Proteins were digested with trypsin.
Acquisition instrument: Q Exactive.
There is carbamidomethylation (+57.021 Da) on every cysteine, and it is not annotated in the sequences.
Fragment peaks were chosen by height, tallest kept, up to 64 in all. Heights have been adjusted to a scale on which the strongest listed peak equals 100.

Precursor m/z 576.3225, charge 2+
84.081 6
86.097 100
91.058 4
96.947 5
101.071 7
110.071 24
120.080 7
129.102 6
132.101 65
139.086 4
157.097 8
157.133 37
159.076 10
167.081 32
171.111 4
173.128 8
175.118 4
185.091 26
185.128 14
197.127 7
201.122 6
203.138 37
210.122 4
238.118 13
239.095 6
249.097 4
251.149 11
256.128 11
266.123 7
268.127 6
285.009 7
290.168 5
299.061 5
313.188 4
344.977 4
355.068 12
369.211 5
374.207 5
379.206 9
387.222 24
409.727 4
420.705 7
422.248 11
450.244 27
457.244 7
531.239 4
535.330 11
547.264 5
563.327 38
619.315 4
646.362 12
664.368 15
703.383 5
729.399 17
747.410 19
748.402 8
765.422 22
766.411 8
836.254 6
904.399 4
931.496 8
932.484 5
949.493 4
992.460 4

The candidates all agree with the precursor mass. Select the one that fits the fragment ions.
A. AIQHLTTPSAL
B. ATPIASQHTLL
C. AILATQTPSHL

Answer: A, AIQHLTTPSAL. Totals of matched b and y ions: 10 for A, 1 for B and 2 for C.

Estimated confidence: very high
Ions assigned:
| m/z | ion |
|---|---|
| 132.101 | y1 |
| 203.138 | y2 |
| 290.168 | y3 |
| 387.222 | y4 |
| 185.128 | b2 |
| 313.188 | b3 |
| 450.244 | b4 |
| 563.327 | b5 |
| 664.368 | b6 |
| 765.422 | b7 |
| 369.211 | y4-H2O |
| 646.362 | b6-H2O |
| 747.410 | b7-H2O |
| 748.402 | b7-NH3 |
| 374.207 | b7-H2O 2+ |
| 931.496 | b9-H2O |
| 932.484 | b9-NH3 |
| 157.133 | a2 |
| 422.248 | a4 |
| 535.330 | a5 |
| 157.097 | int PS-CO |
| 159.076 | int SA |
| 167.081 | int PS-H2O |
| 185.091 | int PS |
| 238.118 | int PSA-H2O |
| 251.149 | int HL |
| 256.128 | int PSA |
| 266.123 | int QH |
| 379.206 | int IQH |
| 86.097 | imm(L/I) |
| 101.071 | imm(Q) |
| 110.071 | imm(H) |